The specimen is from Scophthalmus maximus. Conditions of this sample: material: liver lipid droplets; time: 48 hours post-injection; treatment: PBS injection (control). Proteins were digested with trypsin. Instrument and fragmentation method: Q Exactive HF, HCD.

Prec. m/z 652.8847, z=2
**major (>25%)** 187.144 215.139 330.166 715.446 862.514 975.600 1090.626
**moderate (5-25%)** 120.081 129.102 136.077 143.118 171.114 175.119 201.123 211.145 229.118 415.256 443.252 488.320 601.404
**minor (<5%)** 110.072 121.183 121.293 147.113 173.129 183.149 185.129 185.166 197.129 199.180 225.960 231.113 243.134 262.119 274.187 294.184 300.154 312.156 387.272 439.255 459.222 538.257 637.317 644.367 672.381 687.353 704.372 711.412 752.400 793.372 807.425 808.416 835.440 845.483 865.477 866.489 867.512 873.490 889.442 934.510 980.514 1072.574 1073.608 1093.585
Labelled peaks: 187.144 (a(2)), 1090.626 (y(9)), 862.514 (y(7)), 330.166 (b(3)), 715.446 (y(6)), 215.139 (b(2)), 975.600 (y(8)), 488.320 (y(4)), 201.123 (int. LD-28), 120.081 (F immonium), 601.404 (y(5)), 175.119 (y(1)), 415.256 (a(4)), 229.118 (int. LD), 443.252 (b(4)), 387.272 (y(3)), 274.187 (y(2)), 312.156 (b(3)-18), 262.119 (int. FN), 644.367 (precursor-17^2+), 1073.608 (y(9)-17), 845.483 (y(7)-17), 197.129 (b(2)-18)
Proposed sequence: TLDIFNITLVR
Reliability: 0.99
Formula: C60H101N15O17 | Bond coverage: 9 of 10 | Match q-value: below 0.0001 | Observed mass: 1303.755 Da | Order taken from the database: T1-L2